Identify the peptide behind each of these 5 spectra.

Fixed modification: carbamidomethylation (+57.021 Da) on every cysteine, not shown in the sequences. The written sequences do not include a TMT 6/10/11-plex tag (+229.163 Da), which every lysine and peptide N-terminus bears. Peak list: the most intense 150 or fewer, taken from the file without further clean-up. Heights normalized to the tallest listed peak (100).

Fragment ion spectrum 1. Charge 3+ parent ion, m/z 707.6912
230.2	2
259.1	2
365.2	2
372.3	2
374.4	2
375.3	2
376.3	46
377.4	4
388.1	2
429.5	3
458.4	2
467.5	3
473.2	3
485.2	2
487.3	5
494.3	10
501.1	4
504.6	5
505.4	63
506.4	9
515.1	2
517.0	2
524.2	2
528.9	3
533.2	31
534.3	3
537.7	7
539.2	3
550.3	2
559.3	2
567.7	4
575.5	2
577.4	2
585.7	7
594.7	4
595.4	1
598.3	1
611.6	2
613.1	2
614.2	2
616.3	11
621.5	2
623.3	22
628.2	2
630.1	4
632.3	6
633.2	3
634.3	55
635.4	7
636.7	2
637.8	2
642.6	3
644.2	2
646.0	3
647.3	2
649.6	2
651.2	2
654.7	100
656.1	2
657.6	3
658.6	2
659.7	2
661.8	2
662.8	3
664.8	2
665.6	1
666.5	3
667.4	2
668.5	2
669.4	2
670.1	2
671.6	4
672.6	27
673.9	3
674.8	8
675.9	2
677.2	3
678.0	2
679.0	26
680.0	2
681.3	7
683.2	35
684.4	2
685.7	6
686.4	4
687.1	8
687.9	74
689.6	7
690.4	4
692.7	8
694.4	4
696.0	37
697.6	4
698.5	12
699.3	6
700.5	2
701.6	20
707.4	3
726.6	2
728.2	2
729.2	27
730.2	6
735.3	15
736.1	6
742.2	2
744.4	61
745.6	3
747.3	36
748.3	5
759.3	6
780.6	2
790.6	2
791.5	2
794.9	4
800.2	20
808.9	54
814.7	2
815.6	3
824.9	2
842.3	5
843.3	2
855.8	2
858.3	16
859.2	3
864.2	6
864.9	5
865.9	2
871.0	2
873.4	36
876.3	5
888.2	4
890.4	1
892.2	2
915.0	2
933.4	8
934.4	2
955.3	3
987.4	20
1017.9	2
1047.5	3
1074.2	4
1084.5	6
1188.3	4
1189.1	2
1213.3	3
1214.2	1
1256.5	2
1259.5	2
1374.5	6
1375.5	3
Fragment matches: 687.9 [b11^2+], 505.4 [y2], 744.4 [b12^2+], 634.3 [y3], 808.9 [b13^2+], 376.3 [y1], 747.3 [y4], 873.4 [b14^2+], 533.2 [b3], 729.2 [b5], 679.0 [b11-18^2+], 623.3 [b10^2+ or y9-18^2+], 987.4 [b7], 701.6 [precursor-18^3+], 858.3 [b6], 735.3 [b12-18^2+], 616.3 [y3-18], 494.3 [b7^2+], 506.4 [y2 isotope], 933.4 [y6], 635.4 [y3 isotope], 730.2 [b5 isotope], 1374.5 [b11], 632.3 [y9^2+], 748.3 [y4 isotope], 487.3 [y2-18], 876.3 [y5], 794.9 [y12^2+], 377.4 [y1 isotope], 1047.5 [y7], 534.3 [b3 isotope], 859.2 [b6 isotope], 1375.5 [b11 isotope], 934.4 [y6 isotope]
Leading candidate: DSTPVEESNGELEEK
Probability: 99%
Lower-ranked matches: none
Theoretical neutral mass: 2120.0527 Da
Precursor error: -0.4 ppm
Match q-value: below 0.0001

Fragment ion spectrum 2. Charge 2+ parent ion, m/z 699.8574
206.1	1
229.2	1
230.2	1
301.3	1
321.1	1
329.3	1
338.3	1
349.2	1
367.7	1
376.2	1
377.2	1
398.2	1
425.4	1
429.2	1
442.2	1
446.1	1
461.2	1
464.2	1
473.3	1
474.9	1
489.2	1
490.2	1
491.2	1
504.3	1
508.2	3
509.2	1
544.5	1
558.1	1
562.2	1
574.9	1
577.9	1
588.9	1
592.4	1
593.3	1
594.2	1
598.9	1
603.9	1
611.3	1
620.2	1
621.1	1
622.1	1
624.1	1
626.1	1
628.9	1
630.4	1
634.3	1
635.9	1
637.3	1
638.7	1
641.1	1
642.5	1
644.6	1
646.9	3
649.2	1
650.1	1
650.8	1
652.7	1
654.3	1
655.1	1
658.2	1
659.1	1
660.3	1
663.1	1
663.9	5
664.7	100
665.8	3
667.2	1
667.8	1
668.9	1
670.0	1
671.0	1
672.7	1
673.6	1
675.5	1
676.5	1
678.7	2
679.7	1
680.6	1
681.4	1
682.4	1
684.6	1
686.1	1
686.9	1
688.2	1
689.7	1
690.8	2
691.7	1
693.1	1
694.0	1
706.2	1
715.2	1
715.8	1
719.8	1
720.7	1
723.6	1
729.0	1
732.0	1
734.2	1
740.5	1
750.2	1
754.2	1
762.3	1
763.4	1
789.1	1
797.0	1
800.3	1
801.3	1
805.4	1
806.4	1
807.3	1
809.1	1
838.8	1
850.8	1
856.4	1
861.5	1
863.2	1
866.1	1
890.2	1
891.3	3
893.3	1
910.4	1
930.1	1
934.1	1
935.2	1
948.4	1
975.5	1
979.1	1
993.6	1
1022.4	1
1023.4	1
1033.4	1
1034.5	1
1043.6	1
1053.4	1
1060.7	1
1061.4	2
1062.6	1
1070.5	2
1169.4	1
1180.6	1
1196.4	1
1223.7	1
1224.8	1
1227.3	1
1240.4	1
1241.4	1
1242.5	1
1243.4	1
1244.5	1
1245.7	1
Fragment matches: 891.3 [b5], 508.2 [y4], 1070.5 [y8], 690.8 [precursor-18^2+], 509.2 [y4 isotope]
Leading candidate: VCCIEGIYR
Probability: 90%
Lower-ranked matches: none
Theoretical neutral mass: 1397.6998 Da
Precursor error: +0.3 ppm
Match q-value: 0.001

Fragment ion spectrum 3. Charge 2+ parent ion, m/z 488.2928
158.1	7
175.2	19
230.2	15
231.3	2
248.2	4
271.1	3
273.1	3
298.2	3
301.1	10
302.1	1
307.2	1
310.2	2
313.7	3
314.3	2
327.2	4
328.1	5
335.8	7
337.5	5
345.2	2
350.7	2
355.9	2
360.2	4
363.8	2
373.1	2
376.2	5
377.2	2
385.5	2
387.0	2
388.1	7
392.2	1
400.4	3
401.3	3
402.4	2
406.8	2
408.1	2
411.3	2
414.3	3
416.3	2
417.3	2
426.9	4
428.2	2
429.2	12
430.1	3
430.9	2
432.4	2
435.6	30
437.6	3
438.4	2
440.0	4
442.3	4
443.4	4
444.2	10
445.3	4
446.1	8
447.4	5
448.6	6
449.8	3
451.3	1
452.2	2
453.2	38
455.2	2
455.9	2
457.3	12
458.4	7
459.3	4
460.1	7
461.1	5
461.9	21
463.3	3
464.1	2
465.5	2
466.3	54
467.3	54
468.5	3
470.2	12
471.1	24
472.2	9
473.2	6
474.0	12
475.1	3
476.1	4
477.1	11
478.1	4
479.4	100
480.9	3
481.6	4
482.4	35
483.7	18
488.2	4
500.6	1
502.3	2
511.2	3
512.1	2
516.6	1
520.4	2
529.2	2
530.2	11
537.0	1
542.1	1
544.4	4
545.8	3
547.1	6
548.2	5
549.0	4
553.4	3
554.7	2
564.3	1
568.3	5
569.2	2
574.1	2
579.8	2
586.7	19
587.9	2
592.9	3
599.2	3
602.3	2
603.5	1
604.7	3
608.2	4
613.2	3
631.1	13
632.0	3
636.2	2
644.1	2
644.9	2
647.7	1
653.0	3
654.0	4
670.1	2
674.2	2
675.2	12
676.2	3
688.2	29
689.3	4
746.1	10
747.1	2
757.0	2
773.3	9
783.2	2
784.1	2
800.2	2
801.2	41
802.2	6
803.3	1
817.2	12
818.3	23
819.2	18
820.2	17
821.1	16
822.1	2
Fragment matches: 479.4 [precursor-18^2+], 801.2 [b6], 688.2 [b5], 175.2 [y1], 631.1 [b4], 675.2 [y6], 429.2 [b2], 530.2 [b3], 301.1 [b1], 773.3 [a6], 446.1 [y4], 802.2 [b6 isotope], 547.1 [y5], 689.3 [b5 isotope], 676.2 [y6 isotope], 632.0 [b4 isotope], 430.1 [b2 isotope], 273.1 [a1], 613.2 [b4-18], 783.2 [b6-18]
Leading candidate: AQTTGLR
Probability: 90%
Lower-ranked matches: none
Theoretical neutral mass: 974.5712 Da
Precursor error: -0.1 ppm
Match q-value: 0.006

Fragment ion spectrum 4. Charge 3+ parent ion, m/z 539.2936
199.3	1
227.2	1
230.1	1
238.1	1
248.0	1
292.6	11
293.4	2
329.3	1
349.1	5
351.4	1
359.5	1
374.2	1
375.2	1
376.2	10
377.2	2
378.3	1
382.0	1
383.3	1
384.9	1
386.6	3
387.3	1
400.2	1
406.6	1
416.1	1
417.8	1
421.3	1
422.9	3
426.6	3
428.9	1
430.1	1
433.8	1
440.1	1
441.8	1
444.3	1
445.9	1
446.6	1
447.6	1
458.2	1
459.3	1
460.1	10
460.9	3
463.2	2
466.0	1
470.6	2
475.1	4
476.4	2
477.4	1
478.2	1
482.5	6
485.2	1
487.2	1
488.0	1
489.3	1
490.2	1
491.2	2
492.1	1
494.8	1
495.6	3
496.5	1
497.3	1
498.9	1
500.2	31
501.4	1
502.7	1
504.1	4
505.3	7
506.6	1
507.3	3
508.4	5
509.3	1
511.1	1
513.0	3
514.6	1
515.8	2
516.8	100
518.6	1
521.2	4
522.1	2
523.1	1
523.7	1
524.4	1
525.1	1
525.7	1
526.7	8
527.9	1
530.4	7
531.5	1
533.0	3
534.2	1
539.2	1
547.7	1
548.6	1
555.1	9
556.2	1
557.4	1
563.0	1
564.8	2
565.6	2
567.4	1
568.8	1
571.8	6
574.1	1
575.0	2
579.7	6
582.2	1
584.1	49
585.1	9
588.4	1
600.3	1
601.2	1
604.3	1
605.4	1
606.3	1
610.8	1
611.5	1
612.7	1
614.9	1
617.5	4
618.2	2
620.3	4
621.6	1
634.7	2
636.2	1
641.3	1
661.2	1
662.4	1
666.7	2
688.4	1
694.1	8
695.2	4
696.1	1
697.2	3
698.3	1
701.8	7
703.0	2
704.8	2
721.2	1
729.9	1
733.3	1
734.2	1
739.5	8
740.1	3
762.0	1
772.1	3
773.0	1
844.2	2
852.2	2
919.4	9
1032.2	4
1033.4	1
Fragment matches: 516.8 [b8^2+], 584.1 [y5], 292.6 [y5^2+], 460.1 [b7^2+], 585.1 [y5 isotope], 919.4 [b7], 349.1 [y6^2+], 772.1 [b6], 697.2 [y6], 422.9 [y7^2+], 386.6 [b6^2+], 698.3 [y6 isotope], 773.0 [b6 isotope]
Leading candidate: EGGDIAFIPSPQR
Probability: 95%
Lower-ranked matches: none
Theoretical neutral mass: 1614.8569 Da
Precursor error: +1.3 ppm
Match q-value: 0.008

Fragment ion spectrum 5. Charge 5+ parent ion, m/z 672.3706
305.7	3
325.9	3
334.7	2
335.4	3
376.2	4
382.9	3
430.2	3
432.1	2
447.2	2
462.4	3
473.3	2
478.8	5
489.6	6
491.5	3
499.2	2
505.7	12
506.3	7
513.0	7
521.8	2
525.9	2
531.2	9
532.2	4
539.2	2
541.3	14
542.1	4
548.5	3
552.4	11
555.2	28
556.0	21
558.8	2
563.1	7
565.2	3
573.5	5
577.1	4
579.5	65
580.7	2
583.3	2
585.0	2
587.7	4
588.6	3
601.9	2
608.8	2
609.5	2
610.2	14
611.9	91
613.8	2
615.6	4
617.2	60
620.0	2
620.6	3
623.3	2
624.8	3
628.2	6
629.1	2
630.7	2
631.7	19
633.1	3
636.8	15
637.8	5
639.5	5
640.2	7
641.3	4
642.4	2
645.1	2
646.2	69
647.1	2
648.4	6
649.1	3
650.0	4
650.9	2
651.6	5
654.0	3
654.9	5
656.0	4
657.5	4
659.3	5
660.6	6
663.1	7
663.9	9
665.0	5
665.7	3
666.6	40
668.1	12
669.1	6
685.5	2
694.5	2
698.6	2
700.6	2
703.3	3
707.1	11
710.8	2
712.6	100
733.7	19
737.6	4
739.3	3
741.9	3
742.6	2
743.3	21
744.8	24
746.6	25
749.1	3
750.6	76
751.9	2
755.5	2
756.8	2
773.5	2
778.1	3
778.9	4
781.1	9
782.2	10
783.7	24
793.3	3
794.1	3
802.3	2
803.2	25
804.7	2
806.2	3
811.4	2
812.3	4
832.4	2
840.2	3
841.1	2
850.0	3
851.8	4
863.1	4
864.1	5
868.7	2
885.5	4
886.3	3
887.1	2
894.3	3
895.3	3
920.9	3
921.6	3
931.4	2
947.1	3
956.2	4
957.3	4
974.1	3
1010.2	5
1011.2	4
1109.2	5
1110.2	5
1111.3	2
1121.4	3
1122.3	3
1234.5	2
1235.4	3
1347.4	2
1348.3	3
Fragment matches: 611.9 [b9^2+], 750.6 [y19^3+], 646.2 [y16^3+], 579.5 [y14^3+], 617.2 [y15^3+], 783.7 [y20^3+], 733.7 [y12^2+], 610.2 [y3], 541.3 [y13^3+], 505.7 [b7^2+], 659.3 [b4], 376.2 [y1]
Leading candidate: ENEGFGFVIISSLNRPESGATITVPHK
Probability: 99%
Lower-ranked matches: none
Theoretical neutral mass: 3356.8134 Da
Precursor error: +0.9 ppm
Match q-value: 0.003

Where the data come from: The origin of the sample is Mus musculus. The enzyme used for digestion was trypsin. The peptide ions were fragmented by CID. MS2 resolution: low (0.5 m/z tolerance).